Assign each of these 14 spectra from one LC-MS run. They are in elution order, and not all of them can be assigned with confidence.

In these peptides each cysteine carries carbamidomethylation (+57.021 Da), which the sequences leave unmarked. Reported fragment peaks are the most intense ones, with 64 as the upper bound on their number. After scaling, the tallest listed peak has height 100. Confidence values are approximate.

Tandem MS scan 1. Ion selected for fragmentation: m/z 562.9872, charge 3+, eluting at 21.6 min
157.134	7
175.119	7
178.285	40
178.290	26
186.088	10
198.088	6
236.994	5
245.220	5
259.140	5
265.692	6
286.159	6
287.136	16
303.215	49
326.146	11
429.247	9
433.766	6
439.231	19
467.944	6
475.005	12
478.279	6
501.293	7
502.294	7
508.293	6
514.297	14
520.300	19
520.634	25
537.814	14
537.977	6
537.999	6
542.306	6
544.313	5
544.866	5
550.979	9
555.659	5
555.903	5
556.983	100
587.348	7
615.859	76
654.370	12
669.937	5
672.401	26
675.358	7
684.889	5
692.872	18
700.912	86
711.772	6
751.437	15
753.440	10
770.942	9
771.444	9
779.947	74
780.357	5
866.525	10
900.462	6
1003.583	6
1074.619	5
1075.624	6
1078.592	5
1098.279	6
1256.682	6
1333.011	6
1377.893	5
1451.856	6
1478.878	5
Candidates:
  GAGTGLGVAHLVHVDKR	99%
Molecular formula: C73H123N25O21 | Mass error: +4.3 ppm | Bonds covered: 13 of 16 | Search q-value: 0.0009 | Specificity: one end was not made by the enzyme
Interpreted peaks:
y1: 175.119
y2: 303.215
y5: 654.370
y6: 753.440
y7: 866.525
y7++: 433.766
y8: 1003.583
y8++: 502.294
y9: 1074.619
y9++: 537.814
y10++: 587.348
y11++: 615.859
y12++: 672.401
y13++: 700.912
y14++: 751.437
y14+++: 501.293
y15++: 779.947
y15+++: 520.300
b3: 186.088
b4: 287.136
b15++: 692.872
y15-H2O++: 770.942
b5-H2O: 326.146
b6-H2O: 439.231
b12-H2O++: 508.293
a4: 259.140
parent-H2O+++: 556.983
y15+++ M+1: 520.634
y15-H2O++ M+1: 771.444
y9 M+1: 1075.624

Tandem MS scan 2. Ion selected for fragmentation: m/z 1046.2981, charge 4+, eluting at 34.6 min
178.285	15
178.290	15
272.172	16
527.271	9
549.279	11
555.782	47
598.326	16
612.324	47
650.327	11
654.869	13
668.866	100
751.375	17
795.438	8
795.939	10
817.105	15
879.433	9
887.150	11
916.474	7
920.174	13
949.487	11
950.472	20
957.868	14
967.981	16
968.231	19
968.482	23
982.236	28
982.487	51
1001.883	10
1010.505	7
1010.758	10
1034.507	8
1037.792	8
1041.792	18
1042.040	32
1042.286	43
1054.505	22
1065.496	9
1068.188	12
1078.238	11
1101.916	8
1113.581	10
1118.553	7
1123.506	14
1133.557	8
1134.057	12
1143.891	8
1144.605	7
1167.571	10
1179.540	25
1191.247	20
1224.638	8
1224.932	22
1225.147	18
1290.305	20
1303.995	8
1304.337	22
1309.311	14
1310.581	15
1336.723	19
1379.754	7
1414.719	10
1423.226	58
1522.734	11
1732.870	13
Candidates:
  TTDRELLSHGLLPGVVQVPHNGQPIVLMNDAQTTGGYPR with an M+1 precursor	99%
Molecular formula: C182H294N54O57S | Bonds covered: 19 of 38 | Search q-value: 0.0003
Interpreted peaks:
y2: 272.172
y5: 549.279
y6: 650.327
y7: 751.375
y8: 879.433
y9: 950.472
y10: 1065.496
y11: 1179.540
y12: 1310.581
y14: 1522.734
y16: 1732.870
y21++: 1133.557
y27++: 1423.226
b8: 916.474
b9++: 527.271
b10++: 555.782
b11++: 612.324
b12: 1336.723
b12++: 668.866
b15++: 795.438
b23++: 1225.147
b23+++: 817.105
b25+++: 887.150
b26++: 1379.754
b26+++: 920.174
b27+++: 957.868
b37+++: 1303.995
y27-NH3++: 1414.719
parent-NH3++++: 1041.792
b15++ M+1: 795.939
parent-NH3++++ M+1: 1042.040
parent-NH3++++ M+2: 1042.286
y21++ M+1: 1134.057
b37+++ M+1: 1304.337

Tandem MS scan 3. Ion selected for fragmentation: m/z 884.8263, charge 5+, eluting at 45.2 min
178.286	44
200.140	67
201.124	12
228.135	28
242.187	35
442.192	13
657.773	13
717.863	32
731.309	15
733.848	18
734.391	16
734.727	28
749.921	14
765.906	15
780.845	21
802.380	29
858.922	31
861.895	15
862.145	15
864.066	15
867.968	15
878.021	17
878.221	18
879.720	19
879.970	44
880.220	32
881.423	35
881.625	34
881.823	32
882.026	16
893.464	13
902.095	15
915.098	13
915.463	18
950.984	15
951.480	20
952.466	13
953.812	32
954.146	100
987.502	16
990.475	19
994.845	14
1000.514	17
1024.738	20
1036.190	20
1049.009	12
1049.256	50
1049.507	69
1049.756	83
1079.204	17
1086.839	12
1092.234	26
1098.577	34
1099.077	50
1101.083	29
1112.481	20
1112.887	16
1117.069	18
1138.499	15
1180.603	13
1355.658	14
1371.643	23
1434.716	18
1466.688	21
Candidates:
  HVANM(ox)ENANSTEFVPDCKYPVVALITEWRDENGNVEVR with an M+1 precursor	90%
Molecular formula: C190H292N54O64S2 | Bonds covered: 10 of 37 | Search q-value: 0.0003
Interpreted peaks:
y13++: 802.380
y14++: 858.922
y15++: 915.463
y16++: 950.984
y17++: 1000.514
y19++: 1098.577
y24+++: 953.812
b8++: 442.192
b12++: 657.773
b13++: 731.309
b14++: 780.845
b19++: 1112.481
b23+++: 864.066
y11-H2O: 1355.658
y16++ M+1: 951.480
y24+++ M+1: 954.146
y19++ M+1: 1099.077

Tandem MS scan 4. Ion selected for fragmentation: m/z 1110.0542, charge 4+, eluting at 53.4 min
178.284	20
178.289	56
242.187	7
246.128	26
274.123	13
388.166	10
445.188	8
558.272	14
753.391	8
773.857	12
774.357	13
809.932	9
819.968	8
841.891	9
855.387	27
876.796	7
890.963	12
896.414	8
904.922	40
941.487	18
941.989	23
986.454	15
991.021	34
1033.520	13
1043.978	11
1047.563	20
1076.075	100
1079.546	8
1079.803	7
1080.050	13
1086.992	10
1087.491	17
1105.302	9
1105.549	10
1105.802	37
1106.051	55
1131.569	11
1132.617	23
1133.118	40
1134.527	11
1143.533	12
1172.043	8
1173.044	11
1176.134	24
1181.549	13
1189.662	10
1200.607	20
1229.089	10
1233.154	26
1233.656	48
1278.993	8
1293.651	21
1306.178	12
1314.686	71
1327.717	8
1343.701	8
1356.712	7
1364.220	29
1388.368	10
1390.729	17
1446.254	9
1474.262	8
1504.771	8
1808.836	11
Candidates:
  CINGITANKEVCEGYVYNSIGIVTYLNPFIGHHNGDIVGK with an M+1 precursor	99%
Molecular formula: C197H303N53O60S2 | Bonds covered: 20 of 39 | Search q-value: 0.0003
Interpreted peaks:
y10: 1033.520
y13: 1390.729
y14: 1504.771
y16++: 890.963
y17++: 941.487
y18++: 991.021
y19++: 1047.563
y20++: 1076.075
y21++: 1132.617
y22++: 1176.134
y23++: 1233.154
y24++: 1314.686
y24+++: 876.796
y25++: 1364.220
y27++: 1474.262
y29+++: 1079.546
y38+++: 1388.368
b2: 274.123
b3: 388.166
b4: 445.188
b5: 558.272
b11: 1200.607
b14++: 773.857
b15++: 855.387
b16: 1808.836
b16++: 904.922
b17++: 986.454
b19++: 1086.992
b20++: 1143.533
b21++: 1172.043
y24-NH3++: 1306.178
b16-NH3++: 896.414
b20-H2O++: 1134.527
a2: 246.128
parent-H2O++++: 1105.302
parent-NH3++++: 1105.549
b14++ M+1: 774.357
y17++ M+1: 941.989
b19++ M+1: 1087.491
parent-NH3++++ M+1: 1105.802
parent-NH3++++ M+2: 1106.051
y21++ M+1: 1133.118
y23++ M+1: 1233.656

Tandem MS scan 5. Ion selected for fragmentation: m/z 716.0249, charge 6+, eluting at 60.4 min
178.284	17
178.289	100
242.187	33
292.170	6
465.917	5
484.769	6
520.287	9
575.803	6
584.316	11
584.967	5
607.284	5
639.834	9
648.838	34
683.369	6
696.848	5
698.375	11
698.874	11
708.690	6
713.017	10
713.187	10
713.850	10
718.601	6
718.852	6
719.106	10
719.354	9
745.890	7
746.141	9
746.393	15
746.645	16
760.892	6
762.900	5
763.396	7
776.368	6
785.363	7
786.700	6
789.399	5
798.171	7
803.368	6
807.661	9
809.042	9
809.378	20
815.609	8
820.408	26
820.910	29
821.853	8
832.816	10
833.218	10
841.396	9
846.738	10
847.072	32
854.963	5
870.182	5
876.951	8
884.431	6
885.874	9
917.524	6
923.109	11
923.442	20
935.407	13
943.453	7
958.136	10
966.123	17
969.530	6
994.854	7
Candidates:
  MSMGHEVVGHWFNEEVKENLALLDEVEQAAHALKGSER with an M+1 precursor	85%
  other	15%
Molecular formula: C186H289N53O60S2 | Bonds covered: 12 of 37 | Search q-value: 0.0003
Interpreted peaks:
y9++: 484.769
y10++: 520.287
y11++: 584.316
y12++: 648.838
y13++: 698.375
y13+++: 465.917
y14++: 762.900
y15++: 820.408
y16++: 876.951
y16+++: 584.967
b15++: 885.874
b16++: 935.407
b20+++: 785.363
b21+++: 809.042
b22+++: 846.738
b23+++: 884.431
y11-NH3++: 575.803
y12-H2O++: 639.834
parent-NH3^6: 713.017
y13++ M+1: 698.874
parent-NH3^6 M+1: 713.187
y14++ M+1: 763.396
b21+++ M+1: 809.378
y15++ M+1: 820.910
b22+++ M+1: 847.072

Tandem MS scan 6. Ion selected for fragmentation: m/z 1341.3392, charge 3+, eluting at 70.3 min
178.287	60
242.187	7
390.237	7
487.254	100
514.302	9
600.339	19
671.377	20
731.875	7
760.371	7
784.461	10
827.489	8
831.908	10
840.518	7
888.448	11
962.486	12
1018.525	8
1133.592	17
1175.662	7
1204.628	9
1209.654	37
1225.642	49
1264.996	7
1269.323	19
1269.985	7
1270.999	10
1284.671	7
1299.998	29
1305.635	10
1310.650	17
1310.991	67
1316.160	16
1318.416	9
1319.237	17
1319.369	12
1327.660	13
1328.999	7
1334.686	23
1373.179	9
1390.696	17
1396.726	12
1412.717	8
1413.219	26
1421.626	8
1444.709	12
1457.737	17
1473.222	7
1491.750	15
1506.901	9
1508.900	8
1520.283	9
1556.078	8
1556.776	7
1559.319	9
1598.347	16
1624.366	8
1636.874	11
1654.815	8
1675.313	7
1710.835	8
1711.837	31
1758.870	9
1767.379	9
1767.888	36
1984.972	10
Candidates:
  QAVEGMKPFFGVQAGDLFIATTGYTGEAGYEIALPNEK with an M+2 precursor	90%
Molecular formula: C183H275N43O57S | Bonds covered: 13 of 37 | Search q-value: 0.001
Interpreted peaks:
y4: 487.254
y5: 600.339
y6: 671.377
y7: 784.461
y10: 1133.592
y11: 1204.628
y13: 1390.696
y14: 1491.750
y15: 1654.815
y16: 1711.837
y19: 1984.972
b16++: 831.908
b17++: 888.448
b19++: 1018.525
b32++: 1675.313
b33++: 1710.835
b34++: 1767.379
b17-NH3: 1758.870
b34++ M+1: 1767.888

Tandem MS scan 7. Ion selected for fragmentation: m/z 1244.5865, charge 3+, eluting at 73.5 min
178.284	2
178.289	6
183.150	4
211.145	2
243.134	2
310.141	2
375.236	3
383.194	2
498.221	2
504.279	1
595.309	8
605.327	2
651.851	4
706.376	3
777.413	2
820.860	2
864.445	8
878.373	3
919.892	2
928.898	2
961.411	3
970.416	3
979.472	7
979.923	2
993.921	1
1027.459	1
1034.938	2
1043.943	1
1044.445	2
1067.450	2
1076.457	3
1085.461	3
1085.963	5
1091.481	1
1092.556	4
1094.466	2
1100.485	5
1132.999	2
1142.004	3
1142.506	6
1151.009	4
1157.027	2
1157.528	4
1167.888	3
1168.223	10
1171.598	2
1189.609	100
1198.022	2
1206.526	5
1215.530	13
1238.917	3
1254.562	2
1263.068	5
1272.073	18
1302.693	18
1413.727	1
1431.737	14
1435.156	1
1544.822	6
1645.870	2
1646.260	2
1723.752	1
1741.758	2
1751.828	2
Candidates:
  ETPIGDDEDSHLGDFIEDTTLELPLDSATTESLR	90%
Molecular formula: C158H247N39O65 | Mass error: +4.2 ppm | Bonds covered: 16 of 33 | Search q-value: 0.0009 | Specificity: one end was not made by the enzyme
Interpreted peaks:
y3: 375.236
y4: 504.279
y5: 605.327
y6: 706.376
y7: 777.413
y8: 864.445
y9: 979.472
y10: 1092.556
y11: 1189.609
y11++: 595.309
y12: 1302.693
y12++: 651.851
y13: 1431.737
y14: 1544.822
y15: 1645.870
y30++: 1646.260
y32+++: 1167.888
b16: 1741.758
b19++: 1043.943
b20++: 1094.466
b21++: 1151.009
b22++: 1215.530
b23++: 1272.073
y11-H2O: 1171.598
y13-H2O: 1413.727
b3-H2O: 310.141
b16-H2O: 1723.752
b19-H2O++: 1034.938
b20-H2O++: 1085.461
b21-H2O++: 1142.004
b22-H2O++: 1206.526
b23-H2O++: 1263.068
parent-NH3+++: 1238.917
int(PI-CO): 183.150
int(PI): 211.145
int(IE): 243.134
int(PIGD): 383.194
int(PIGDD): 498.221
b19++ M+1: 1044.445
b20-H2O++ M+1: 1085.963
b21-H2O++ M+1: 1142.506
y32+++ M+1: 1168.223

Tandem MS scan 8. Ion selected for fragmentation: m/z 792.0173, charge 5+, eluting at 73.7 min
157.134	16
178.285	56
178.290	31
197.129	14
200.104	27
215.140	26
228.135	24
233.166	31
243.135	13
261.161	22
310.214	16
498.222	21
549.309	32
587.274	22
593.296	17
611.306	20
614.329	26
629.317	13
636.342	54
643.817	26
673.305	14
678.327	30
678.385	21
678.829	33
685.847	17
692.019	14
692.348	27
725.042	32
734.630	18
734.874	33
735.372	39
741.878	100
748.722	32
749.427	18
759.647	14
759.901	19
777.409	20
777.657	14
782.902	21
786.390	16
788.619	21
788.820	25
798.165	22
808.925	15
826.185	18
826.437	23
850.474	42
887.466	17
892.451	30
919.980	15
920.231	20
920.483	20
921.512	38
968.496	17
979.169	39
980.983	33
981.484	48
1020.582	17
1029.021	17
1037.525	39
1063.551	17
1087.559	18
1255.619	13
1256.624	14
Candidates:
  LFSTGN(deam)HPIETLLPLYHLHAAGFEFEVATISGLMTK	50%
  LFSTGNHPIETLLPLYHLHAAGFEFEVATISGLMTK with an M+1 precursor	35%
  other	15%
Interpreted peaks (top candidate):
y5: 549.309
y6: 636.342
y7: 749.427
y8: 850.474
y9: 921.512
y10: 1020.582
b2: 261.161
b9: 968.496
b24+++: 887.466
a2: 233.166
int(AAG): 200.104

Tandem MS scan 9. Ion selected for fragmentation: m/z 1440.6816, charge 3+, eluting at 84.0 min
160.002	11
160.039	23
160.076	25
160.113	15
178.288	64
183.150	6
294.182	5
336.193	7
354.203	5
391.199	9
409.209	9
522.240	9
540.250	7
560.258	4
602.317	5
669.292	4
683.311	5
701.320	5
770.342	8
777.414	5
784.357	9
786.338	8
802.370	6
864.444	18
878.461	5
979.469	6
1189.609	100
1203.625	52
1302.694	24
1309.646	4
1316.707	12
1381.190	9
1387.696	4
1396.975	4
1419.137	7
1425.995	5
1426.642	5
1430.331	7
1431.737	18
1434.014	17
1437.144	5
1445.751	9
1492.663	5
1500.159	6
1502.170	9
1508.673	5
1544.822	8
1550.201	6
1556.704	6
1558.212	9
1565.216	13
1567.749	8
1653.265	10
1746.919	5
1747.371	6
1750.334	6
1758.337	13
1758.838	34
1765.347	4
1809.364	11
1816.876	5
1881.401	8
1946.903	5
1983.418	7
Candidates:
  LQVYHFSINSIDIAM(ox)EVMTRAFTFSDSSASKEDENYR with an M+2 precursor	25%
  LQVYHFSINSIDIAMEVM(ox)TRAFTFSDSSASKEDENYR with an M+2 precursor	25%
  other	50%
Interpreted peaks (top candidate):
y26++: 1508.673
y27++: 1565.216
b10: 1189.609
b11: 1302.694
b31++: 1747.371
y26-NH3++: 1500.159
y27-NH3++: 1556.704
parent-H2O+++: 1434.014
int(QVY): 391.199

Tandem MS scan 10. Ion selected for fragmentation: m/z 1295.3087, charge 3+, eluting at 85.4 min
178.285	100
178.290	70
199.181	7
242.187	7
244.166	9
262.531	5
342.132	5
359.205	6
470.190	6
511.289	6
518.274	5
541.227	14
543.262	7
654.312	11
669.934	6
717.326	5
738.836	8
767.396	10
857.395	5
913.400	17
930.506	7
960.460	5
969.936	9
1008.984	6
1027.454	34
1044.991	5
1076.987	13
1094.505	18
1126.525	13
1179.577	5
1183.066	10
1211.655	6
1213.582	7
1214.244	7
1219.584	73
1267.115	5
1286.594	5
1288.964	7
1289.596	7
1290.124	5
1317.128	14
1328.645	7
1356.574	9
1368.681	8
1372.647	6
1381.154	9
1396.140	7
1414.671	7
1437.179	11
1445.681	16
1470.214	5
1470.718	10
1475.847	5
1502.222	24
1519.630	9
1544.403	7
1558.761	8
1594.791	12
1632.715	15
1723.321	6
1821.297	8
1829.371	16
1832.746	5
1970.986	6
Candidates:
  LIPDEQAIIEQTLCELVDEM(ox)SCHLVLTTGGTGPAR with an M+1 precursor	55%
  other	45%
Interpreted peaks:
y10: 930.506
y19++: 1008.984
y24++: 1317.128
y25++: 1381.154
y26++: 1445.681
y27++: 1502.222
y28++: 1558.761
y33+++: 1219.584
b7: 767.396
y25-NH3++: 1372.647
y27-CH4SO++: 1470.214
a2: 199.181
parent-H2O+++: 1288.964
y27-CH4SO++ M+1: 1470.718

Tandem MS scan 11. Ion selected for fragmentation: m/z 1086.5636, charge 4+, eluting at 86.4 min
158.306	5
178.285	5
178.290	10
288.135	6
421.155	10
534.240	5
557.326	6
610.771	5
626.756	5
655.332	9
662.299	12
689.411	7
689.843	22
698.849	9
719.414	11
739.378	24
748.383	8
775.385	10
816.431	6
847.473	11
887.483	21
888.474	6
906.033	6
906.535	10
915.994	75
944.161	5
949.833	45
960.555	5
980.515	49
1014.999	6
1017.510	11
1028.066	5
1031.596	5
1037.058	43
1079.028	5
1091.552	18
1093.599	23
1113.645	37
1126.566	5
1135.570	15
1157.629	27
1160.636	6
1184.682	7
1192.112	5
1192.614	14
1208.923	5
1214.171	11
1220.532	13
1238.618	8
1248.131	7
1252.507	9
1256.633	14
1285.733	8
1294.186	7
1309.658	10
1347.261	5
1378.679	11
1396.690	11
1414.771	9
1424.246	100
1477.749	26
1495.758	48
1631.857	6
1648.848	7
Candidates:
  DAEGNVVVHGIFASVPYCIQLLEGPYVETAPEVVAAFRPK with an M+1 precursor	90%
Molecular formula: C199H305N49O58S | Bonds covered: 18 of 39 | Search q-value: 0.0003
Interpreted peaks:
y6: 689.411
y10: 1113.645
y10++: 557.326
y11: 1184.682
y12: 1285.733
y13: 1414.771
y16++: 887.483
y17++: 915.994
y18++: 980.515
y19++: 1037.058
y20++: 1093.599
y21++: 1157.629
y22++: 1214.171
y23++: 1294.186
y25++: 1424.246
y25+++: 949.833
b11: 1091.552
b12: 1238.618
b13: 1309.658
b13++: 655.332
b14: 1396.690
b14++: 698.849
b15: 1495.758
b15++: 748.383
b19++: 1014.999
b20++: 1079.028
b21++: 1135.570
b22++: 1192.112
b23++: 1256.633
b14-H2O: 1378.679
b14-H2O++: 689.843
b15-H2O: 1477.749
b15-H2O++: 739.378
b21-H2O++: 1126.566
b23-NH3++: 1248.131
int(PYC): 421.155
int(PYCI): 534.240
int(PYCIQ): 662.299
int(PYCIQL): 775.385
b22++ M+1: 1192.614

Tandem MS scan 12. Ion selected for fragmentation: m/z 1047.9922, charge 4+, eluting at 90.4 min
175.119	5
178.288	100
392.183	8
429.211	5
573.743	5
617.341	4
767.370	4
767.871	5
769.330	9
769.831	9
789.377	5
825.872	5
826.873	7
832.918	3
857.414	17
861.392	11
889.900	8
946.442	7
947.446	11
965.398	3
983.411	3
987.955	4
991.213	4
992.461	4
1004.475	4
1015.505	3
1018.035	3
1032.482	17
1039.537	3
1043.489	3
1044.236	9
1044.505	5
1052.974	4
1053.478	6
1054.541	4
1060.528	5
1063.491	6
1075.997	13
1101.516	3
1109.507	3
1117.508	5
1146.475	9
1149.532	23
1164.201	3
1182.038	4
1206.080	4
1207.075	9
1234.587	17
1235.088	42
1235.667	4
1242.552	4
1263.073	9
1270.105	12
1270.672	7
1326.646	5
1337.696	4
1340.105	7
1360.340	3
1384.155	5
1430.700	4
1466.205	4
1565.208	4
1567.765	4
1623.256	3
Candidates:
  EGTPHVMCAYLYDLAGLFSGFYEHCPILSAE(me)NEEVR	15%
  EGTPHVMCAYLYDLAGLFSGFYEHCPILSAENE(me)EVR	15%
  EGTPHVMCAYLYDLAGLFSGFYEHCPILSAENEE(me)VR	15%
  other	55%
Interpreted peaks (top candidate):
y1: 175.119
y6: 789.377
y8: 947.446
y9: 1060.528
y11: 1270.672
y12: 1430.700
y13: 1567.765
y17++: 1032.482
y18++: 1075.997
y19++: 1149.532
y20++: 1206.080
y21++: 1234.587
y22++: 1270.105
y23++: 1326.646
y24++: 1384.155
b9: 983.411
b10: 1146.475
b10++: 573.743
b13++: 769.330
b14++: 825.872
b15++: 861.392
b16++: 889.900
b17++: 946.442
b19++: 1063.491
b27++: 1565.208
b9-H2O: 965.398
parent-H2O++++: 1043.489
int(LYD): 392.183
b13++ M+1: 769.831
y21++ M+1: 1235.088

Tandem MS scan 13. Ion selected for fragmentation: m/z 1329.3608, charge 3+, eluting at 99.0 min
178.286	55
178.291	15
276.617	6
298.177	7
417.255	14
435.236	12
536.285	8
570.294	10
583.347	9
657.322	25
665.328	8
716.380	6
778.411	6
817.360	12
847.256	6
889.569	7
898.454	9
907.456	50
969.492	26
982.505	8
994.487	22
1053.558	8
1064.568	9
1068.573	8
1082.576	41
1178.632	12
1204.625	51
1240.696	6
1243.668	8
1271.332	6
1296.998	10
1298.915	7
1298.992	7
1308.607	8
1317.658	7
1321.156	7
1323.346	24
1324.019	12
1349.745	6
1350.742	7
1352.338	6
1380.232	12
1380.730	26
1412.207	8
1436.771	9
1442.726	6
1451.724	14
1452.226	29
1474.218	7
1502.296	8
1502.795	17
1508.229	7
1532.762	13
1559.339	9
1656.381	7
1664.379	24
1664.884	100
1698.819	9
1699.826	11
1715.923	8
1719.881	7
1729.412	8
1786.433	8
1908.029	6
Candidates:
  TALENQPNLMIFQQAVEDLIVENDRVVGAVTQMGLK with an M+2 precursor	40%
  TALENQPN(deam)LMIFQQAVEDLIVENDRVVGAVTQMGLK with an M+1 precursor	20%
  other	40%
Interpreted peaks (top candidate):
y16: 1715.923
y22++: 1178.632
y25++: 1380.232
y26++: 1436.771
y27++: 1502.296
y30++: 1664.379
y34+++: 1271.332
b6: 657.322
y31-NH3++: 1719.881
y25++ M+1: 1380.730
y27++ M+1: 1502.795
y30++ M+1: 1664.884

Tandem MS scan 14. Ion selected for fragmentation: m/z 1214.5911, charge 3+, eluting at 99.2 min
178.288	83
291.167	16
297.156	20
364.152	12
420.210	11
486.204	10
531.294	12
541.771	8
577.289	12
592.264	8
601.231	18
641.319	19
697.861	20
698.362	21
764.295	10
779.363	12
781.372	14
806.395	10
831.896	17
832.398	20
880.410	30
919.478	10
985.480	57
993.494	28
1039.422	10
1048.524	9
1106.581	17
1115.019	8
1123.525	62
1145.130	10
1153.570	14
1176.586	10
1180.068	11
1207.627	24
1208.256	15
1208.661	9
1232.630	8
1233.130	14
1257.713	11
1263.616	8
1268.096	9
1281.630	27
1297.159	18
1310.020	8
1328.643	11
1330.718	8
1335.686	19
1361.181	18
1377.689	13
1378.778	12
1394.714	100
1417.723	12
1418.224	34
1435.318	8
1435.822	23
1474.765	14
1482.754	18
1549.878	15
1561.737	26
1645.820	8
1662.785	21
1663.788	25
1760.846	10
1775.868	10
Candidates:
  TPGAIM(ox)LGGGNPAQIPEMQDYFQTLLTDMLESGK with an M+2 precursor	70%
  TP(ox)GAIMLGGGNPAQIPEMQDYFQTLLTDMLESGK with an M+2 precursor	15%
Interpreted peaks (top candidate):
y3: 291.167
y4: 420.210
y7: 779.363
y8: 880.410
y9: 993.494
y10: 1106.581
y11: 1207.627
y12: 1335.686
y13: 1482.754
y14: 1645.820
y15: 1760.846
y19++: 1123.525
y20++: 1180.068
b11: 985.480
b13: 1153.570
b14: 1281.630
b15: 1394.714
y19-NH3++: 1115.019
b14-H2O: 1263.616
b15-CH4SO: 1330.718
b15-NH3: 1377.689
parent-NH3+++: 1208.256
int(PAQ): 297.156
int(PEMQ): 486.204
int(PEMQD): 601.231
int(PEMQDY): 764.295

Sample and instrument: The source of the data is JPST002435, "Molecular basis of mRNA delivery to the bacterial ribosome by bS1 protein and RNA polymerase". The sample was obtained from Escherichia coli. Sample details: fraction: peptide SEC fraction 5. Protein digestion was performed with trypsin. Fragmentation by HCD; spectra measured on Orbitrap Fusion Lumos.